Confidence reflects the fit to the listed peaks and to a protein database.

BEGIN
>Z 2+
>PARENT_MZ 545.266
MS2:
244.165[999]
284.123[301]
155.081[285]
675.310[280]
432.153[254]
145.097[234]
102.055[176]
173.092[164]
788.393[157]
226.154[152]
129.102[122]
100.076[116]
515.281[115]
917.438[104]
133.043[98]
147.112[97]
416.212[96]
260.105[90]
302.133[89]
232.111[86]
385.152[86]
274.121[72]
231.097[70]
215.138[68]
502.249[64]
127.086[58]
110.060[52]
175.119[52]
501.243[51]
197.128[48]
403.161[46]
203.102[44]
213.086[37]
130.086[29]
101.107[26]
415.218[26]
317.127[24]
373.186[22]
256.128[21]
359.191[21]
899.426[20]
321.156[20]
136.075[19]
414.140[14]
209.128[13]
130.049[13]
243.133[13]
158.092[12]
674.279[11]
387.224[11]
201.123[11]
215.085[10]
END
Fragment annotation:
y_1 +K 147.112
y_2 +P 244.165
y_3 +D 359.191
y_4 +G 416.212
y_5 +V 515.281
y_6 +C(cam) 675.310
y_7 +I 788.393
y_8 +E 917.438
b_2 +AT 173.092
b_3 +E 302.133
b_4 +I 415.218
y_1-H2O 129.102
y_1-NH3 130.086
y_2-H2O 226.154
y_8-H2O 899.426
b_2-H2O 155.081
b_3-H2O 284.123
a_2 145.097
a_4 387.224
int(TE-CO) 203.102
int(DP) 213.086
int(EI-CO) 215.138
int(TE) 231.097
int(C(cam)V-CO) 232.111
int(EI) 243.133
int(C(cam)V) 260.105
int(IC(cam)) 274.121
int(C(cam)VG) 317.127
int(IC(cam)V) 373.186
int(EIC(cam)-H2O) 385.152
int(EIC(cam)) 403.161
int(C(cam)VGD) 432.153
K immonium 101.107
E immonium 102.055
C(cam) immonium 133.043
First choice: ATEIC(cam)VGDPK (99%)
Modified residues: carbamidomethylation on C5 | Share of listed intensity explained: 89% | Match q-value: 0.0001 | Protein: Granzyme H (GZMH, P20718) | Residues the ladder does not order: A1-T2

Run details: The sample originates from Homo sapiens. Conditions of this sample: strain: peripheral blood mononuclear cells; material: whole cell lysate; extract: affinity pull-down on immobilised UNC0965 (biotinylated UNC0638). The digesting enzyme was trypsin. Which instrument? Q Exactive. Where isotope peaks gave a fragment's charge, it was converted to its singly charged m/z.